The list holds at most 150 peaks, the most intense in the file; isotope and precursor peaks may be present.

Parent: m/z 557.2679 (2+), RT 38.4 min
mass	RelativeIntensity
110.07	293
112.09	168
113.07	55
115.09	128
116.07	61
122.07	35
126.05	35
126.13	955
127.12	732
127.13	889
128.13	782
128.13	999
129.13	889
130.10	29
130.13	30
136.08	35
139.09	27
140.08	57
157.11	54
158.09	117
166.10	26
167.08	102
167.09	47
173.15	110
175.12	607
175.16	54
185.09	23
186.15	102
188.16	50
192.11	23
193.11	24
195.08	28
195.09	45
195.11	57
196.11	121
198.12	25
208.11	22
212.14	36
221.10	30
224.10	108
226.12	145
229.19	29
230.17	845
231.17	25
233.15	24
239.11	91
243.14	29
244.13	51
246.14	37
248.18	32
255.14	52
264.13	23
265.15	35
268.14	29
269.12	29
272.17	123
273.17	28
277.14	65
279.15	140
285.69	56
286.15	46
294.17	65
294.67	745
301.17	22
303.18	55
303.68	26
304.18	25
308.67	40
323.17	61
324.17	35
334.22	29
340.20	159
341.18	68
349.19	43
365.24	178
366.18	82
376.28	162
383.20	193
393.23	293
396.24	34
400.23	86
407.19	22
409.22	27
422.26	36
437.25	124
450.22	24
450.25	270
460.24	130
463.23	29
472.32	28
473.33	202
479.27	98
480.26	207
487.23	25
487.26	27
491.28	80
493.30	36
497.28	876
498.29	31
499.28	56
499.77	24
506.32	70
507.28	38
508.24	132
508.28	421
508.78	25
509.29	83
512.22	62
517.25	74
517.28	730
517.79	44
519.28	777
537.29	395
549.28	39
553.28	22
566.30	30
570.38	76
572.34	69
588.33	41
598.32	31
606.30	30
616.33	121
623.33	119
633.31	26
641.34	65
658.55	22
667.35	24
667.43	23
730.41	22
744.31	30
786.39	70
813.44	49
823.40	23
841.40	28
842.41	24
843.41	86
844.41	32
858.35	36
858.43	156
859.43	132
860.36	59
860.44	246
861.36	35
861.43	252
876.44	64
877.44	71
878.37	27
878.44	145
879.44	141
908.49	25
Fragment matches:
| m/z | ion |
|---|---|
| 175.12 | y1 +R |
| 303.18 | y2 +Q |
| 400.23 | y3 +P |
| 497.28 | y4 +P |
| 393.23 | b1 +[TMT6plex]-Y |
| 450.25 | b2 +G |
| 157.11 | y1-H2O |
| 158.09 | y1-NH3 |
| 286.15 | y2-NH3 |
| 383.20 | y3-NH3 |
| 479.27 | y4-H2O |
| 480.26 | y4-NH3 |
| 566.30 | y5-H3PO4 |
| 623.33 | y6-H3PO4 |
| 519.28 | b3-H3PO4 |
| 616.33 | b4-H3PO4 |
| 365.24 | a1 |
| 422.26 | a2 |
| 508.28 | precursor-H3PO4++ |
| 323.17 | internal PPQ |
| 112.09 | immonium R-NH3 |
| 136.08 | immonium Y |
| 230.17 | whole tag |
| 126.13 | reporter |
| 127.12 | reporter |
| 127.13 | reporter |
| 128.13 | reporter |
| 128.13 | reporter |
| 129.13 | reporter |
| 130.13 | reporter |
| 231.17 | whole tag iso1 |
| 304.18 | y2 iso1 |
| 498.29 | y4 iso1 |
| 508.78 | precursor-H3PO4++ iso1 |
Suggested sequence: [TMT6plex]-YGS[Phospho]PPQR - high, 99%
Mods: a TMT 6/10/11-plex tag on the N-terminus and phosphorylation on S3; Calculated monoisotopic mass: 1112.5219 Da; Precursor mass error: -0.6 ppm; Source protein: Protein CASC3 (CASC3, O15234); Observed mass: 1112.521 Da

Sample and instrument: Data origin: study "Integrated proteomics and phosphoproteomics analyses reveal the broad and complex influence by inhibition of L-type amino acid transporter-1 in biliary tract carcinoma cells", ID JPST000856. Origin (species): Homo sapiens. Conditions of this sample: strain: KKU-055; material: biliary tract cancer cells; extract: IMAC phosphopeptide enrichment. Proteolysis was carried out with trypsin. Instrument for these spectra: Q Exactive.